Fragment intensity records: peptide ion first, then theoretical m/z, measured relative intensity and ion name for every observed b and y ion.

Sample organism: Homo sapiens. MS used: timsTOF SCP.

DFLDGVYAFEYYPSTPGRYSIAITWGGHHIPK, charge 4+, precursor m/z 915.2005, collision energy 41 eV
<pre>
(244.166, 55) <y2>
(263.103, 45) <b2>
(376.187, 59) <b3>
(466.248, 76) <y8++>
(491.214, 79) <b4>
(516.772, 78) <y9++>
(548.235, 62) <b5>
(647.304, 61) <b6>
(745.410, 44) <y7>
(810.367, 87) <b7>
(881.404, 65) <b8>
(931.490, 73) <y8>
(945.510, 15) <y17++>
(1032.537, 36) <y9>
(1088.077, 100) <y20++>
(1145.621, 42) <y10>
(1169.608, 81) <y21++>
(1315.661, 89) <y23++>
(1329.743, 8) <y12>
</pre>

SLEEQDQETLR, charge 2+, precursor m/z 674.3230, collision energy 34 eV
<pre>
(288.203, 57) <y2>
(330.166, 11) <b3>
(389.251, 100) <y3>
(459.209, 95) <b4>
(518.293, 72) <y4>
(646.352, 92) <y5>
(702.294, 57) <b6>
(761.379, 35) <y6>
(889.437, 50) <y7>
(1018.480, 74) <y8>
(1060.443, 24) <b9>
(1147.523, 94) <y9>
</pre>

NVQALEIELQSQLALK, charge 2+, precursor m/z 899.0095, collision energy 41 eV
<pre>
(260.197, 26) <y2>
(331.234, 30) <y3>
(342.177, 43) <b3>
(413.214, 100) <b4>
(444.318, 38) <y4>
(526.298, 29) <b5>
(572.377, 65) <y5>
(655.341, 55) <b6>
(659.409, 16) <y6>
(768.425, 16) <b7>
(787.467, 64) <y7>
(897.468, 34) <b8>
(900.551, 47) <y8>
(1010.552, 18) <b9>
(1029.594, 33) <y9>
(1138.610, 22) <b10>
(1142.678, 22) <y10>
(1271.721, 6) <y11>
(1384.805, 8) <y12>
(1650.906, 16) <b15>
</pre>

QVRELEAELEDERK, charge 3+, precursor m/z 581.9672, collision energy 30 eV
<pre>
(274.145, 30) <y4++>
(303.214, 33) <y2>
(338.667, 40) <y5++>
(378.206, 69) <b6++>
(384.235, 30) <b3>
(395.209, 41) <y6++>
(413.725, 44) <b7++>
(432.257, 58) <y3>
(459.730, 48) <y7++>
(478.246, 29) <b8++>
(495.249, 47) <y8++>
(513.278, 43) <b4>
(534.788, 33) <b9++>
(547.283, 33) <y4>
(559.770, 28) <y9++>
(599.309, 14) <b10++>
(626.362, 14) <b5>
(656.823, 29) <b11++>
(676.326, 100) <y5>
(755.405, 16) <b6>
(758.884, 51) <y12++>
(789.410, 90) <y6>
(799.394, 26) <b13++>
(808.418, 15) <y13++>
(826.442, 17) <b7>
(918.453, 16) <y7>
(955.484, 23) <b8>
(989.490, 31) <y8>
(1068.568, 24) <b9>
</pre>

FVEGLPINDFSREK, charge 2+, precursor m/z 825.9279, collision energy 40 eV
<pre>
(247.144, 47) <b2>
(376.187, 53) <b3>
(432.257, 53) <y3>
(433.208, 100) <b4>
(519.289, 45) <y4>
(546.292, 54) <b5>
(643.345, 46) <b6>
(666.357, 40) <y5>
(756.429, 44) <b7>
(781.384, 58) <y6>
(895.427, 13) <y7>
(1008.511, 36) <y8>
(1105.564, 48) <y9>
(1218.648, 25) <y10>
(1275.669, 46) <y11>
(1404.712, 48) <y12>
</pre>

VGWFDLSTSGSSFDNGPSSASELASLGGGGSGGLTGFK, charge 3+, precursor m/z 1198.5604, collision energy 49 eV
<pre>
(294.181, 65) <y2>
(490.245, 41) <b4>
(605.272, 36) <b5>
(633.328, 45) <y15++>
(679.377, 47) <y7>
(718.356, 44) <b6>
(766.409, 100) <y8>
(797.907, 65) <y18++>
(805.388, 25) <b7>
(823.431, 25) <y9>
(833.426, 35) <y19++>
(937.474, 32) <y11>
(994.495, 35) <y12>
(997.495, 35) <y23++>
(1137.521, 44) <b11>
</pre>

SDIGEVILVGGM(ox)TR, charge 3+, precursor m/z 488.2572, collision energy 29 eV
<pre>
(502.214, 57) <b5>
(537.245, 100) <y5>
(601.283, 87) <b6>
(636.313, 92) <y6>
(714.367, 95) <b7>
(749.397, 58) <y7>
</pre>

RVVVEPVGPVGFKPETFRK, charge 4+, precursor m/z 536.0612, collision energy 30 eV
<pre>
(276.169, 51) <y4++>
(340.708, 100) <b6++>
(355.245, 75) <b3>
(390.242, 59) <b7++>
(454.314, 57) <b4>
(555.309, 54) <y9++>
(583.356, 50) <b5>
(653.369, 56) <y11++>
(681.880, 52) <y12++>
(731.414, 44) <y13++>
(777.425, 62) <y6>
(779.477, 30) <b7>
(779.941, 22) <y14++>
(836.499, 32) <b8>
(905.520, 38) <y7>
(1032.620, 33) <b10>
</pre>

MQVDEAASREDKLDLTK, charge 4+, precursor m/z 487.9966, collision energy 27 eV
<pre>
(359.175, 38) <b3>
(361.245, 56) <y3>
(476.271, 100) <y4>
(589.356, 59) <y5>
(603.244, 21) <b5>
(738.389, 74) <y13++>
(795.902, 58) <y14++>
(845.436, 58) <y15++>
</pre>

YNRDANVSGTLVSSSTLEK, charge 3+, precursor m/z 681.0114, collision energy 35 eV
<pre>
(276.155, 57) <y2>
(367.664, 78) <b6++>
(376.195, 65) <y7++>
(417.199, 88) <b7++>
(434.215, 100) <b3>
(489.225, 81) <b9++>
(490.287, 49) <y4>
(539.749, 42) <b10++>
(577.319, 51) <y5>
(620.279, 43) <b5>
(664.351, 66) <y6>
(711.378, 51) <y14++>
(734.322, 48) <b6>
(751.383, 44) <y7>
(833.390, 89) <b7>
(850.452, 24) <y8>
(882.460, 28) <y17++>
(963.536, 74) <y9>
(1078.491, 26) <b10>
(1121.605, 41) <y11>
(1191.575, 45) <b11>
</pre>

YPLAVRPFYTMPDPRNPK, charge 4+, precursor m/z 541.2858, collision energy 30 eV
<pre>
(244.166, 6) <y2>
(306.185, 100) <y5++>
(358.208, 14) <y3>
(374.207, 25) <b3>
(412.225, 31) <y7++>
(477.745, 31) <y8++>
(514.310, 25) <y4>
(528.269, 36) <y9++>
(544.313, 12) <b5>
(554.303, 45) <b9++>
(611.362, 46) <y5>
(726.389, 27) <y6>
(823.442, 11) <y7>
(894.964, 32) <y15++>
(944.535, 22) <b8>
</pre>

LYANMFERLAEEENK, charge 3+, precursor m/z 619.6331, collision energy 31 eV
<pre>
(261.156, 51) <y2>
(277.155, 66) <b2>
(348.192, 57) <b3>
(390.198, 32) <y3>
(519.241, 49) <y4>
(559.278, 55) <y9++>
(593.275, 12) <b5>
(632.812, 50) <y10++>
(648.284, 41) <y5>
(698.332, 67) <y11++>
(719.321, 25) <y6>
(755.354, 53) <y12++>
(790.872, 100) <y13++>
(832.405, 19) <y7>
(872.404, 81) <y14++>
(988.506, 54) <y8>
(1264.617, 12) <y10>
</pre>

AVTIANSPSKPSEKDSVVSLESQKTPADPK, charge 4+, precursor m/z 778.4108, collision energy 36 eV
<pre>
(244.166, 67) <y2>
(272.160, 62) <b3>
(385.245, 92) <b4>
(628.330, 62) <y6>
(756.425, 69) <y7>
(856.447, 100) <b17++>
(1227.640, 57) <y23++>
</pre>